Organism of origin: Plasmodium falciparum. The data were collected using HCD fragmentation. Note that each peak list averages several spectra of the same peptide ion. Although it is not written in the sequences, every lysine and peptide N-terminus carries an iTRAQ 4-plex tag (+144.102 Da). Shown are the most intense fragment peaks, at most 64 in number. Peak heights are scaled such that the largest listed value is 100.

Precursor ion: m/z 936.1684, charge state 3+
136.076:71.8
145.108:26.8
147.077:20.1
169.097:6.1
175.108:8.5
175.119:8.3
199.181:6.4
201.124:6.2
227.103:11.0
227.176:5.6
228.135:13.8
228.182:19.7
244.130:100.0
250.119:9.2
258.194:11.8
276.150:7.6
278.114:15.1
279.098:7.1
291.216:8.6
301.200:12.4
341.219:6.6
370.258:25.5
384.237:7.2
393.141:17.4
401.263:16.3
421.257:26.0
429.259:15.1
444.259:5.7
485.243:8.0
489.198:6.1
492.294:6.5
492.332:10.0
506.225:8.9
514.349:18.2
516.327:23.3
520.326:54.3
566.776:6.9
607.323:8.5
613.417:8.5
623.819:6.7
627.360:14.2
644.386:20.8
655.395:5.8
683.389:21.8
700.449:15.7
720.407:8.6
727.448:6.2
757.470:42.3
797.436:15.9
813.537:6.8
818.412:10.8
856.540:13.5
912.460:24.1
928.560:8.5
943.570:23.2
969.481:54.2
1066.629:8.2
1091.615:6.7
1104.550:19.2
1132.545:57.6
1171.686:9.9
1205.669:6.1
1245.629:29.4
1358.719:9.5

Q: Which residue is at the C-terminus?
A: Glutamine, Q.

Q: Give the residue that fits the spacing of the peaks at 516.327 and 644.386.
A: The spacing of 128.059 matches glutamine (Q), whose residue mass is 128.059.

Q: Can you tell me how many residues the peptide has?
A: Its length is 21 residues.

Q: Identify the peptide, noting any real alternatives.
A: LYVYNDGYLLNYDLSVLQKPQ (confident)

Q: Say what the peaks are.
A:
- Y immonium, 136.08
- tag ion, 145.11
- y1, 147.08
- internal LL-CO, 199.18
- internal LS, 201.12
- y2-NH3, 227.10
- internal LL, 227.18
- internal LN, 228.14
- y2, 244.13
- internal YN-CO, 250.12
- b1, 258.19
- internal YN, 278.11
- internal YD, 279.10
- internal LLN, 341.22
- internal KP, 370.26
- internal YND, 393.14
- internal QK, 401.26
- b2, 421.26
- a3, 492.33
- internal LNYD, 506.23
- internal LQK, 514.35
- y3, 516.33
- b3, 520.33
- internal VLQK, 613.42
- y4-NH3, 627.36
- y4, 644.39
- a4, 655.40
- b4, 683.39
- y5, 757.47
- b5, 797.44
- y6, 856.54
- b6, 912.46
- y7, 943.57
- b7, 969.48
- a8, 1104.55
- b8, 1132.55
- y9, 1171.69
- b9, 1245.63
- b10, 1358.72

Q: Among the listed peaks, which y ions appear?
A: y1, y2, y3, y4, y5, y6, y7 and y9.

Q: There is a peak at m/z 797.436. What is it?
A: m/z 797.436 is b5: the first 5 residues (LYVYN), charge 1+.